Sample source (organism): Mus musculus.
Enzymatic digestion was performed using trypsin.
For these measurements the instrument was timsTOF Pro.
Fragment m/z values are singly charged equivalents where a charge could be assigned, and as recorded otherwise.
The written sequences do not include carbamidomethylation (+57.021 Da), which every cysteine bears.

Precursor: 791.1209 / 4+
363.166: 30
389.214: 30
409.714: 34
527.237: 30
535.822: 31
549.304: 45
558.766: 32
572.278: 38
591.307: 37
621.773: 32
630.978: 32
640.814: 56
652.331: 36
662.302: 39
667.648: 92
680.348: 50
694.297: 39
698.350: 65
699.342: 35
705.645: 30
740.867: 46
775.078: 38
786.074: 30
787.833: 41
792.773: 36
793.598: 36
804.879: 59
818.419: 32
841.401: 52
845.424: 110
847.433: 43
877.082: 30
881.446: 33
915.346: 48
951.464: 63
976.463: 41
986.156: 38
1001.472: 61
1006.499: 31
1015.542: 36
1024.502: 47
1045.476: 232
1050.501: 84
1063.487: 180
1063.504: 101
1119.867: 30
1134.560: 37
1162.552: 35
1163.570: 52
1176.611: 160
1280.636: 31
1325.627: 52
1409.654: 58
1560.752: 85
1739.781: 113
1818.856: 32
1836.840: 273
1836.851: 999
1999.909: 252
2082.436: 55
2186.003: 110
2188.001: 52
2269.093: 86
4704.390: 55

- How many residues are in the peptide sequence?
  Residues: 26.

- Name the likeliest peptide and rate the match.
  1) LRPEDSFMSVYPMQAEHHQTPLDYNR (prob. 0.99)

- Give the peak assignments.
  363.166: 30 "?"
389.214: 30 "?"
409.714: 34 "?"
527.237: 30 "?"
535.822: 31 "?"
549.304: 45 "?"
558.766: 32 "?"
572.278: 38 "y9 2+"
591.307: 37 "?"
621.773: 32 "?"
630.978: 32 "?"
640.814: 56 "y10 2+"
652.331: 36 "?"
662.302: 39 "?"
667.648: 92 "?"
680.348: 50 "y5"
694.297: 39 "internal PMQAEH"
698.350: 65 "b6"
699.342: 35 "?"
705.645: 30 "?"
740.867: 46 "?"
775.078: 38 "?"
786.074: 30 "?"
787.833: 41 "?"
792.773: 36 "?"
793.598: 36 "?"
804.879: 59 "y13 2+"
818.419: 32 "?"
841.401: 52 "b14 2+"
845.424: 110 "b7"
847.433: 43 "?"
877.082: 30 "?"
881.446: 33 "?"
915.346: 48 "?"
951.464: 63 "?"
976.463: 41 "b8"
986.156: 38 "?"
1001.472: 61 "?"
1006.499: 31 "y8"
1015.542: 36 "?"
1024.502: 47 "?"
1045.476: 232 "b9-H2O"
1050.501: 84 "?"
1063.487: 180 "b9"
1063.504: 101 "?"
1119.867: 30 "?"
1134.560: 37 "a10"
1162.552: 35 "b10"
1163.570: 52 "?"
1176.611: 160 "?"
1280.636: 31 "y10"
1325.627: 52 "b11"
1409.654: 58 "y11"
1560.752: 85 "?"
1739.781: 113 "y14"
1818.856: 32 "y15-H2O"
1836.840: 273 "y15"
1836.851: 999 "?"
1999.909: 252 "y16"
2082.436: 55 "?"
2186.003: 110 "y18"
2188.001: 52 "?"
2269.093: 86 "?"
4704.390: 55 "?"

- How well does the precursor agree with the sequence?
  The calculated m/z is 791.1196, so the error is +1.6 ppm.

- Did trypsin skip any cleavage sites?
  Zero.

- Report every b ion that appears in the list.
  b6, b7, b8, b9, b10, b11 and b14.